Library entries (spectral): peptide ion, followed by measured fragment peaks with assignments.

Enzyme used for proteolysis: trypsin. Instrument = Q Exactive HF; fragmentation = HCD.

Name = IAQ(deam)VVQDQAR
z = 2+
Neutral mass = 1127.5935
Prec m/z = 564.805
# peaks
    143.081=97
    143.117=126
    147.075=89
    148.060=90
    149.023=253
    150.700=79
    156.453=86
    157.108=105 <y1-H2O>
    157.133=593 <a2>
    159.076=100
    173.078=139
    175.118=760 <y1>
    183.112=98
    185.128=805 <b2>
    185.164=213
    187.071=103
    187.955=92
    193.790=94
    199.071=95
    201.086=132 <internal AQ(deam)>
    201.122=253 <internal Q(deam)V-CO>
    217.080=135
    227.138=95
    229.118=181 <internal Q(deam)V>
    240.882=101
    244.130=104
    246.154=160 <y2>
    255.853=98
    259.272=99
    264.007=256
    300.154=122 <internal AQ(deam)V>
    314.169=275 <b3>
    333.613=145
    351.815=121
    360.235=783
    360.845=120
    365.580=110
    374.213=199 <y3>
    376.842=111
    415.751=181
    424.756=858
    449.815=124
    480.273=137
    489.243=369 <y4>
    489.278=610
    536.319=132
    607.723=147
    617.297=277 <y5>
    617.462=151
    626.328=143
    716.365=669 <y6>
    729.193=137
    815.430=674 <y7>
    944.479=999 <y8>
    1015.513=177 <y9>
END
Confidence: 0.99